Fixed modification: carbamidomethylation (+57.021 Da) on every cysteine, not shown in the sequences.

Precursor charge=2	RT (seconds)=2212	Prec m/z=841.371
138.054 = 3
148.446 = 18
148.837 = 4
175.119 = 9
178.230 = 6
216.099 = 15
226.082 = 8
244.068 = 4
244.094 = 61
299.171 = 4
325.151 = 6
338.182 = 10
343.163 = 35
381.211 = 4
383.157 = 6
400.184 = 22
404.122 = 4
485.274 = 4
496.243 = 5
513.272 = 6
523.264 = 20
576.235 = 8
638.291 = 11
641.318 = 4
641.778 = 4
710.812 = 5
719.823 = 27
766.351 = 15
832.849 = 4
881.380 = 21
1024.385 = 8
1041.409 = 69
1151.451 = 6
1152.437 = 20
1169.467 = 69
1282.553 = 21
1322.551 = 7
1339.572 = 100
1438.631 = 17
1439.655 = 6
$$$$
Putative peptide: NEVGLQCDQDGQYR 99%
Mods: only the fixed ones
Calculated monoisotopic mass: 1680.7162 Da
Intensity explained: 92%
Backbone bonds with an ion: 11 of 13
Observed mass: 1680.727 Da
Peak annotations:
  175.12 y1
  216.10 a2
  226.08 b2-H2O
  244.09 b2
  299.17 int. GLQ
  325.15 b3-H2O
  338.18 y2
  343.16 b3
  383.16 b4-NH3
  400.18 b4
  404.12 int. QCD
  485.27 a5
  496.24 b5-NH3
  513.27 b5
  523.26 y4
  576.24 y9-H2O++
  638.29 y5
  641.78 y10++
  719.82 y12++
  766.35 y6
  832.85 precursor-NH3++
  881.38 y7
  1024.39 y8-NH3
  1041.41 y8
  1151.45 y9-H2O
  1152.44 y9-NH3
  1169.47 y9
  1282.55 y10
  1322.55 y11-NH3
  1339.57 y11
  1438.63 y12

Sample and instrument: Protein digestion was performed with trypsin. Instrument used: Orbitrap Fusion Lumos. Fragmentation used: HCD.